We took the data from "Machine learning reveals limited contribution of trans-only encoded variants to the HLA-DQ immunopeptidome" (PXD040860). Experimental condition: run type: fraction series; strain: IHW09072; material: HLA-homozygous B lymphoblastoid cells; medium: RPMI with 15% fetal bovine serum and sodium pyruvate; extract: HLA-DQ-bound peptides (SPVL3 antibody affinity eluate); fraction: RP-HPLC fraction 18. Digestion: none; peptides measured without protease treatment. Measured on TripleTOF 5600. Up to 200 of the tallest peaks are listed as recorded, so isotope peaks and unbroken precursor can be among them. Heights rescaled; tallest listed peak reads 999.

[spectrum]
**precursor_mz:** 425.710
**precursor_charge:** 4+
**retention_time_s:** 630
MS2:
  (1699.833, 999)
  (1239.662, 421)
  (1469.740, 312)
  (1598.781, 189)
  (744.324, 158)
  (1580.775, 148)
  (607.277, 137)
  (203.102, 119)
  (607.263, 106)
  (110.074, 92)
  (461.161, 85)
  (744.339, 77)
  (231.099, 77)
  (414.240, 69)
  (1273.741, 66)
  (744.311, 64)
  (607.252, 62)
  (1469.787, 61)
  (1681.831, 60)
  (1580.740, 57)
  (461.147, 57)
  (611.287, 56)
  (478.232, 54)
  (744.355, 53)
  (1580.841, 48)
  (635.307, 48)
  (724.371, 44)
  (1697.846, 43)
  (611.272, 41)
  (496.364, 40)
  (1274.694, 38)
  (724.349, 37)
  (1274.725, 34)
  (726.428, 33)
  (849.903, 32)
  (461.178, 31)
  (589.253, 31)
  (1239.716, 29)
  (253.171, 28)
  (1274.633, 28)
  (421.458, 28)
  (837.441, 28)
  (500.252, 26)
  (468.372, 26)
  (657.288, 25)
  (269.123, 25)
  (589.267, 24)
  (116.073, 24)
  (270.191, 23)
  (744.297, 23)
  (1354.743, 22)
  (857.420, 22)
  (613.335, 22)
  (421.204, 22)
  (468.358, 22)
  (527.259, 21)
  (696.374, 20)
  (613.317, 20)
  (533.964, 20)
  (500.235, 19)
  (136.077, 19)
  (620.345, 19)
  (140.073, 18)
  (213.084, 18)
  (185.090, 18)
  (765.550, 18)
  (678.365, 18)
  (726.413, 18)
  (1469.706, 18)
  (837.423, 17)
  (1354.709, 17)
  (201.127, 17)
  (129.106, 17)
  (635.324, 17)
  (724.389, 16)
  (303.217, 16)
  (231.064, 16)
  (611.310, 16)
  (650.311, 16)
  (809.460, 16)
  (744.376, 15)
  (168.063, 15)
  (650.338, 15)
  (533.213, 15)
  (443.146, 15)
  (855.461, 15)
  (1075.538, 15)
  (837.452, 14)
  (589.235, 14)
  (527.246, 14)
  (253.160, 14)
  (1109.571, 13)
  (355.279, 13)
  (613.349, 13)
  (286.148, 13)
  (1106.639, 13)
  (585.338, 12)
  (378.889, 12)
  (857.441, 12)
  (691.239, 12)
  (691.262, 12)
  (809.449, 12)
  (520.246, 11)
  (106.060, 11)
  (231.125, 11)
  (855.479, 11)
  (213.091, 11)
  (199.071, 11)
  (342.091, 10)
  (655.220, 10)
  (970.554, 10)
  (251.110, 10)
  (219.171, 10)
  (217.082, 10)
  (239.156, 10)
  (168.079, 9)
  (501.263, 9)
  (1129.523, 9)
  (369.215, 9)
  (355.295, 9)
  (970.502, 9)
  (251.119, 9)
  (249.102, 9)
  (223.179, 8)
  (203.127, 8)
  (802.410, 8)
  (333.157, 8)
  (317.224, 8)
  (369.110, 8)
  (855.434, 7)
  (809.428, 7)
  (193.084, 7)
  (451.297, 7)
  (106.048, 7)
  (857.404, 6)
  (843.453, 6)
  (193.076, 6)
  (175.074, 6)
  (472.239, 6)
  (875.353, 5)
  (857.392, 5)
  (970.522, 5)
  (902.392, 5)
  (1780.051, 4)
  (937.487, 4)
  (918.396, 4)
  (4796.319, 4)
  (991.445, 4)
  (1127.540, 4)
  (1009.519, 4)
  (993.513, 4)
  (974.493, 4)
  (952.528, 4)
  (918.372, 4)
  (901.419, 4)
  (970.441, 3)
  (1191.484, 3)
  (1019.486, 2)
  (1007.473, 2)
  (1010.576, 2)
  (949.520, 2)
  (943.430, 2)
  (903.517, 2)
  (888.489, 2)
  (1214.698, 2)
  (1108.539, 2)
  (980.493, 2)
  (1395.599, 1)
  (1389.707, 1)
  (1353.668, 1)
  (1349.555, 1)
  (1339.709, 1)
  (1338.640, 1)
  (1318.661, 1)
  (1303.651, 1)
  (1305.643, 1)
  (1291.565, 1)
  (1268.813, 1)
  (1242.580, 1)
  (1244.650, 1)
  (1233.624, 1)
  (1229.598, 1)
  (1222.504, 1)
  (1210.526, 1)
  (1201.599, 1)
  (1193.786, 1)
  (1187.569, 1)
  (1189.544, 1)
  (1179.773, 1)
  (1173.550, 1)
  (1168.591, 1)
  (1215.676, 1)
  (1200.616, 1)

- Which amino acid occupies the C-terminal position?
  S (serine).

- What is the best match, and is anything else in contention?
  * TEDDLRLIHERESS: 99%

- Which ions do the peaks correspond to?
  y1 106.048, y2 193.084, y4 478.232, y5 607.263, y6 744.324, y7 857.420, y8 970.502, y10 1239.662, y10++ 620.345, y11 1354.709, y12 1469.740, y13 1598.781, b2 231.099, b4 461.147, b7 843.453, y2-H2O 175.074, y5-H2O 589.253, y9-NH3 1109.571, y13-H2O 1580.775, b2-H2O 213.084, b4-H2O 443.146, b9-H2O 1075.538, a2 203.102, prec-H2O++++ 421.204, prec-NH3++++ 421.458, prec 1699.833, internal-LRLI 496.364, internal-DDLR 500.252, H immonium 110.074, internal-DDLR M+1 501.263

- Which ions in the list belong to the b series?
  b2, b4 and b7.